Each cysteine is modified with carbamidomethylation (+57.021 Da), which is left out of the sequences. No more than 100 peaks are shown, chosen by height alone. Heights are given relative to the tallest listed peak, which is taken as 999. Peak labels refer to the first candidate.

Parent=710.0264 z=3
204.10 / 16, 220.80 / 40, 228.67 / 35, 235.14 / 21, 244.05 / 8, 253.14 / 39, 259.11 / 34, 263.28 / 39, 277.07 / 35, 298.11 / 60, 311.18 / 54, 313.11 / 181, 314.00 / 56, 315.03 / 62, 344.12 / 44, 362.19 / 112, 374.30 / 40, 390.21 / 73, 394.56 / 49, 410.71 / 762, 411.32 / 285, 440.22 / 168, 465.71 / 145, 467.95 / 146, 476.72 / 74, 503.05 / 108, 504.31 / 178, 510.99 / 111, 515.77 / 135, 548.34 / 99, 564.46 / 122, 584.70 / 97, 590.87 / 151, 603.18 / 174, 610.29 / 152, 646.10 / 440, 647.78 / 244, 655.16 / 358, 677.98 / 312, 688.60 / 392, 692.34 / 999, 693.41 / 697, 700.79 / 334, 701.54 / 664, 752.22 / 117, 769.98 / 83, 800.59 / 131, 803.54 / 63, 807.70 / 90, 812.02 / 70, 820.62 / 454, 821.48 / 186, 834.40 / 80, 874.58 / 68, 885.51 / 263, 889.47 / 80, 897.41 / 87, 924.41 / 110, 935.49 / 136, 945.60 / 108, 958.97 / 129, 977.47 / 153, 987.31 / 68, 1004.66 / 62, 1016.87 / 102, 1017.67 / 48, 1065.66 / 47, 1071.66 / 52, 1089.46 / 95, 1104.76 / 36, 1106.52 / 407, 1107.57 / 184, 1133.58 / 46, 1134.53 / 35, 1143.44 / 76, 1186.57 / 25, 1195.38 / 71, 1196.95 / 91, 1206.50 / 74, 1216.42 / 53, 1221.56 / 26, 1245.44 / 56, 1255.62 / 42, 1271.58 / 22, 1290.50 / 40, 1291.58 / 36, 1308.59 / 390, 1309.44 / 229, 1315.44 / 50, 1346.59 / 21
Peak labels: 362.19 -> y(7)^2; 820.62 -> y(8); 410.71 -> y(8)^2; 646.10 -> y(12)^2; 897.41 -> y(17)^2; 1195.38 -> b(11); 1308.59 -> b(12); 655.16 -> b(12)^2; 752.22 -> b(14)^2; 800.59 -> b(15)^2; 885.51 -> b(17)^2; 244.05 -> y(2)-18; 977.47 -> y(18)^2 or b(19)^2; 821.48 -> y(8) iso1; 1309.44 -> b(12) iso1
Proposed sequence: SSCGSVLFHGYLPPPGIPSR
Probability correct: 0.99
Modified residues: only the fixed ones | Molecular formula: C96H146N26O27S | Monoisotopic mass: 2127.0571 Da | Backbone bonds with an ion: 8 of 19 | Taxon: Homo sapiens

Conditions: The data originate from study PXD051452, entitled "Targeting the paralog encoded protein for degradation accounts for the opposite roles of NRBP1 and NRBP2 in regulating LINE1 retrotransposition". Source species: Homo sapiens. Sample conditions: strain: MCF-7; material: cells; extract: immunoprecipitate, in-gel trypsin digest. Cleavage enzyme: trypsin. Fragment m/z values are accurate only to about 0.5.